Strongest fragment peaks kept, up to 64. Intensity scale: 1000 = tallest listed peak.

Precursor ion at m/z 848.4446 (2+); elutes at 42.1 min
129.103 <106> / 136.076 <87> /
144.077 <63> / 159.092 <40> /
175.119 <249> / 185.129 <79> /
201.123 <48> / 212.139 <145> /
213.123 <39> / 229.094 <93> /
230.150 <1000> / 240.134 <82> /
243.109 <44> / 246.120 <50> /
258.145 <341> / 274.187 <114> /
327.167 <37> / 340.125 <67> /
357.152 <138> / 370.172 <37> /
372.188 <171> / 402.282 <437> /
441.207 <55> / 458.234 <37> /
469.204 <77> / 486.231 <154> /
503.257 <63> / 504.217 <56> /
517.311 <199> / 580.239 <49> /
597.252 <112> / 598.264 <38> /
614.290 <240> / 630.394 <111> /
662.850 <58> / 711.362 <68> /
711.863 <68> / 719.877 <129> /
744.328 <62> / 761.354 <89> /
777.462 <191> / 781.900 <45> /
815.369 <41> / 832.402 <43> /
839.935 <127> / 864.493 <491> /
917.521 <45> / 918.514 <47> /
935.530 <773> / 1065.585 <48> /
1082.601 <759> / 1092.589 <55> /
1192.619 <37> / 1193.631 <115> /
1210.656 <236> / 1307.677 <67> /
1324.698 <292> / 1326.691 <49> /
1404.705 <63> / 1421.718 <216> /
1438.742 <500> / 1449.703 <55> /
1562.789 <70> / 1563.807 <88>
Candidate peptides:
1. [Carbamidomethyl]-SLNNQFASFIDKVR [low]
Neutral mass: 1694.875 Da
Annotated peaks: 175.12 y1; 274.19 y2; 402.28 y3; 517.31 y4; 630.39 y5; 777.46 y6; 864.49 y7; 935.53 y8; 1082.60 y9; 1210.66 y10; 1324.70 y11; 662.85 y11(2+); 1438.74 y12; 719.88 y12(2+); 258.15 b2; 372.19 b3; 486.23 b4; 614.29 b5; 761.35 b6; 832.40 b7; 917.52 y8-H2O; 1193.63 y10-NH3; 1307.68 y11-NH3; 1421.72 y12-NH3; 711.36 y12-NH3(2+); 240.13 b2-H2O; 469.20 b4-NH3; 744.33 b6-NH3; 815.37 b7-NH3; 230.15 a2; 458.23 a4; 839.94 parent-NH3(2+); 229.09 int. NN; 243.11 int. NQ; 357.15 int. NNQ; 504.22 int. NNQF; 711.86 y12-NH3(2+) isotope

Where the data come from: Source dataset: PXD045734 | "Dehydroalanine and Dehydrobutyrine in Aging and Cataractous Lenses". The specimen is from Homo sapiens. Sample conditions: material: lens fiber cells; extract: urea-insoluble fraction. Proteolysis was carried out with trypsin. The mass spectrometer used was Q Exactive, with HCD as the fragmentation method.